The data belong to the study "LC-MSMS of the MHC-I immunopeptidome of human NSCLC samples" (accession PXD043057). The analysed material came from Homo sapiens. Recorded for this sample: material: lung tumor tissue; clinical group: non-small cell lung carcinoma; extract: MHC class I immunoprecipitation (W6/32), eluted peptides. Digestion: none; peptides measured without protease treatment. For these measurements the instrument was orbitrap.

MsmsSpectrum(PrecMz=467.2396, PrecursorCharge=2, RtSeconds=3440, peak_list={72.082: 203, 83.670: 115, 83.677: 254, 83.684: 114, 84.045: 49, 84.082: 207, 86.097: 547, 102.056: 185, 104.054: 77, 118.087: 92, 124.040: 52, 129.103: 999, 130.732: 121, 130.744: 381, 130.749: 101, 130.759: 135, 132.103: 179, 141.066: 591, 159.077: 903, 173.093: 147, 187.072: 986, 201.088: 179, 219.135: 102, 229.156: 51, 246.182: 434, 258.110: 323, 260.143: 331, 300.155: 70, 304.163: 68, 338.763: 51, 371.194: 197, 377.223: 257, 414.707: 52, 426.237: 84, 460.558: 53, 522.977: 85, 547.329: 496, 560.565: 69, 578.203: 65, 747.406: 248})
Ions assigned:
118.09 → y1
246.18 → y2
377.22 → y3
547.33 → y5
747.41 → y7
187.07 → b2
258.11 → b3
229.16 → y2-NH3
159.08 → a2
173.09 → internal EA-CO
201.09 → internal EA
260.14 → internal MK
300.16 → internal EGL
371.19 → internal AEGL
72.08 → immonium V
84.05 → immonium E-H2O
84.08 → immonium K-NH3
86.10 → immonium L/I
102.06 → immonium E
104.05 → immonium M
Peptide candidates:
1. GEAEGLMKV: 0.99
Modifications: none; Chemical formula: C39H68N10O14S; Share of listed intensity explained: 62%; Source protein: Solute carrier family 38 member 10 (SLC38A10, Q9HBR0); Location: 415-423; Organism: Homo sapiens; Order not fixed by the main ion series: G1-E2, G5-L6